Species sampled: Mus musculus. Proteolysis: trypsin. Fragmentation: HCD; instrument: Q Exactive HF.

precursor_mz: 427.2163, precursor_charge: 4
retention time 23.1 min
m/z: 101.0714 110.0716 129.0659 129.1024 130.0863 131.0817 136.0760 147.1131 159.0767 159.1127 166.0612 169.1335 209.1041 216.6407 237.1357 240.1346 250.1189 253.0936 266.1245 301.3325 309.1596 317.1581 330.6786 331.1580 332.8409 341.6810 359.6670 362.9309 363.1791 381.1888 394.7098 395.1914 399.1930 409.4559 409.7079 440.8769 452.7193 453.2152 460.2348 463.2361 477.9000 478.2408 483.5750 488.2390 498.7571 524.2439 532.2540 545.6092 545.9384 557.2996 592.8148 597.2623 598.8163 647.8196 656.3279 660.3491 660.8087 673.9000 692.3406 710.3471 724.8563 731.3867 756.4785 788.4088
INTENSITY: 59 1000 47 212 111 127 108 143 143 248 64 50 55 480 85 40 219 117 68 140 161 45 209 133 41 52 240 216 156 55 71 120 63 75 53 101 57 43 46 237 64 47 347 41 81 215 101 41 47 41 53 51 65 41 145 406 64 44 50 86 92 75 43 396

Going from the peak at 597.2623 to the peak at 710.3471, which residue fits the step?
The separation is 113.0848, consistent with leucine or isoleucine (L/I) at residue mass 113.0841.

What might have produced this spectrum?
  ASVHDSLAHGAPMREK: 0.99

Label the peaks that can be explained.
ion	m/z
immonium H	110.0716
y5	660.3491
y7	788.4088
y13³⁺	483.5750
y8²⁺	463.2361
y13⁴⁺	362.9309
y1-H2O	129.1024
y5²⁺	330.6786
y8³⁺	309.1596
internal-HGAP	363.1791
y12²⁺	656.3279
y1	147.1131
b2	159.0767
a2	131.0817
internal-HD	253.0936
y1-NH3	130.0863
y13²⁺	724.8563
b7	710.3471
internal-VH	237.1357
y9²⁺	498.7571
y6	731.3867
y15⁴⁺	409.4559
y7²⁺	394.7098
internal-AHG	266.1245
y11²⁺	598.8163
internal-GA-CO	101.0714
internal-AH	209.1041
y15⁴⁺+i	409.7079
b6	597.2623
b7-H2O	692.3406
y15³⁺+i	545.9384
internal-GA	129.0659
y9³⁺	332.8409
b10²⁺	488.2390
y12-NH3²⁺	647.8196
y15³⁺	545.6092
b3-H2O	240.1346